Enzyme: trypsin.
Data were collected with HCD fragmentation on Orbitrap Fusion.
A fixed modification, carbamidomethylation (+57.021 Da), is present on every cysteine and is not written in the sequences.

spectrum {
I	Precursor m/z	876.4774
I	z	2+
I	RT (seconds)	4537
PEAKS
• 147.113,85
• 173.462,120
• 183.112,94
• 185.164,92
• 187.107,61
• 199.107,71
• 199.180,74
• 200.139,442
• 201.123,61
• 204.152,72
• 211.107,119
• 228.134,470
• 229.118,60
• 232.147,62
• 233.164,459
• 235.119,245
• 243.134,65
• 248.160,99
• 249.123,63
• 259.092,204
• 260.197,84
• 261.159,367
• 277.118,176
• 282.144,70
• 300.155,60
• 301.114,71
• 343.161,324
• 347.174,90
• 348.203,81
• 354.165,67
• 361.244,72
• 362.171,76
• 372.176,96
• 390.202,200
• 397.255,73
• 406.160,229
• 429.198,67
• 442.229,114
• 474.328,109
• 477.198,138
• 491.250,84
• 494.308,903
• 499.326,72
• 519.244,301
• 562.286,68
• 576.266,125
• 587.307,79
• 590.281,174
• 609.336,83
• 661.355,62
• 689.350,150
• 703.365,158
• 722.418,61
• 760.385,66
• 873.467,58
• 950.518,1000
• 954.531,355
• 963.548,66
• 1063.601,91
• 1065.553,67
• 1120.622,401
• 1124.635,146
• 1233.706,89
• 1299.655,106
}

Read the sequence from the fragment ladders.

Precursor at m/z 876.4774 and 2+, hence neutral mass 1750.940 Da.

y series, reading in from the C-terminus, initial value water plus a proton (19.018):
y1 147.113: +128.095 = K
y2 248.160: +101.047 = T
y3 361.244: +113.084 = L/I
y4 474.328: +113.084 = L/I
y(n) 950.518: +476.190 = a stretch that the mass alone does not identify
y(n) 1063.601: +113.083 = L/I
y(n) 1120.622: +57.021 = G
y(n) 1233.706: +113.084 = L/I
Intact peptide (MH+) less the final y ion: 518.24 = a stretch that the mass alone does not identify

The b-ion series, read from the N-terminus, with a start of 1.007 (one proton):
b2 261.159: +260.152 = a gap consistent with F + L/I
b3 390.202: +129.043 = E
b4 519.244: +129.042 = E
b6 689.350: +170.106 = a gap consistent with A + V, or G + L/I

Reading, N- to C-terminus: <260.152>EELGL<476.190>LLTK (unresolved stretches are given as masses). Any L could be I.

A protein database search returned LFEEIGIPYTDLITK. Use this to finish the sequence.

LF weighs 260.152, for the gap of 260.152.
PYTD weighs 476.191, for the gap of 476.190.
Whole peptide: calculated 1750.939 Da, measured 1750.940.

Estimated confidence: very strong
Marked peaks: 147.113 (y1), 233.164 (a2), 248.160 (y2), 261.159 (b2), 282.144 (internal EIG-H2O), 300.155 (internal EIG), 354.165 (internal EEI-H2O), 361.244 (y3), 362.171 (internal PYT), 372.176 (internal EEI), 390.202 (b3), 406.160 (internal FEE), 429.198 (internal EEIG), 474.328 (y4), 477.198 (internal PYTD), 491.250 (a4), 519.244 (b4), 590.281 (internal PYTDL), 661.355 (a6), 689.350 (b6), 703.365 (internal PYTDLI), 950.518 (y8), 1063.601 (y9), 1120.622 (y10), 1233.706 (y11)